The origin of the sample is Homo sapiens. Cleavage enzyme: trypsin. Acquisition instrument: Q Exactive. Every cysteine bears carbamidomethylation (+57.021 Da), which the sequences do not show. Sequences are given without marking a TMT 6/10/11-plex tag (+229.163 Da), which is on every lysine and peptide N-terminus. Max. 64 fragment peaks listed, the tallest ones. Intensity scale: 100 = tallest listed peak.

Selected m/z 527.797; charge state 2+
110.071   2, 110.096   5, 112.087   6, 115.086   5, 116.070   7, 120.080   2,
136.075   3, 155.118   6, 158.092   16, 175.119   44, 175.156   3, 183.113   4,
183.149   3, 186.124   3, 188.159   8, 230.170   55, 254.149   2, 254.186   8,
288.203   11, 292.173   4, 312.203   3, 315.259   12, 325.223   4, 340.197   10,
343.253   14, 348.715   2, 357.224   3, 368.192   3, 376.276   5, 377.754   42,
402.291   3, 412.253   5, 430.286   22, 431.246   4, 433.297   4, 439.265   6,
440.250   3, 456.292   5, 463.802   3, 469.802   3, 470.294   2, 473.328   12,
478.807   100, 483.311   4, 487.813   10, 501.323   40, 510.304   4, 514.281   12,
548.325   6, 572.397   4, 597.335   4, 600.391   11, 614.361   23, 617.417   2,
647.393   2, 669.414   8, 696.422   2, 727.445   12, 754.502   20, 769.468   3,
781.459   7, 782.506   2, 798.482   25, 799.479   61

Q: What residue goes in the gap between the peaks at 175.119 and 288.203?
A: The spacing comes out at 113.084. That corresponds to leucine or isoleucine (L/I), residue mass 113.084.

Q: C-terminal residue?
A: Arginine, symbol R.

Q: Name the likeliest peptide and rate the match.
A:
1) LSAVS[Phospho]LR, probability 99%

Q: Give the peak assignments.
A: [(478.807, "prec-H3PO4++"), (230.170, "whole tag"), (175.119, "y1"), (501.323, "b3"), (614.361, "y6-H3PO4"), (430.286, "b2"), (158.092, "y1-NH3"), (343.253, "b1"), (473.328, "a3"), (315.259, "a1"), (600.391, "b4"), (288.203, "y2"), (669.414, "b5-H3PO4"), (112.087, "immonium R-NH3"), (456.292, "y4-H3PO4"), (483.311, "b3-H2O"), (572.397, "a4"), (357.224, "y3-H3PO4"), (402.291, "a2")]

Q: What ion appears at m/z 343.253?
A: At m/z 343.253 the ion is b1, which denotes the first residue (L), charge 1+.

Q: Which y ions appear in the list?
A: y1 and y2.

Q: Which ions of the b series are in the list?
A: b1, b2, b3 and b4.

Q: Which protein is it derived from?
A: Sorting nexin-17 (SNX17, Q15036), residues 436 to 442.